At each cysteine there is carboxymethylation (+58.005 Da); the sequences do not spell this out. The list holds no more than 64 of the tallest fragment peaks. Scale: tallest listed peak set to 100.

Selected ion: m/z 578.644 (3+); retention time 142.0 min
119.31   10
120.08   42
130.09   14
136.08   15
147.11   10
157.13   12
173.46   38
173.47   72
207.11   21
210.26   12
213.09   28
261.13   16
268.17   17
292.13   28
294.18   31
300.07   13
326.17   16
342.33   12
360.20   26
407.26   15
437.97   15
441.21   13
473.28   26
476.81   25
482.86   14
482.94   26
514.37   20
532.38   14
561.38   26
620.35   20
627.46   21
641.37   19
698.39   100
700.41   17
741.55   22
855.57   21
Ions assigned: y(6)+ at 698.39, Imm-F at 120.08, y(2)+ at 294.18, internal-GYA at 292.13, b(4)+ at 473.28, b(3)+ at 360.20, b(5)+ at 620.35, y(5)+ at 641.37, b(2)+ at 261.13, Imm-Y at 136.08, y(3)+ at 407.26, y(1)-NH3+ at 130.09, y(1)+ at 147.11
Candidate sequences:
#1 M(+15.99)LVLFETSVGYAIFK, probability 0.99
Bond coverage: 9 of 14
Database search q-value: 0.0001
Taxon: Homo sapiens
Order taken from the database: M1-L2, E6-V9, Y11-A12

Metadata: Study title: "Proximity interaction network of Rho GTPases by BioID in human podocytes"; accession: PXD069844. The origin of the sample is Homo sapiens. The sample: material: immortalized podocytes, streptavidin pulldown. Protease: trypsin. Measurements were performed with Orbitrap Fusion as the instrument.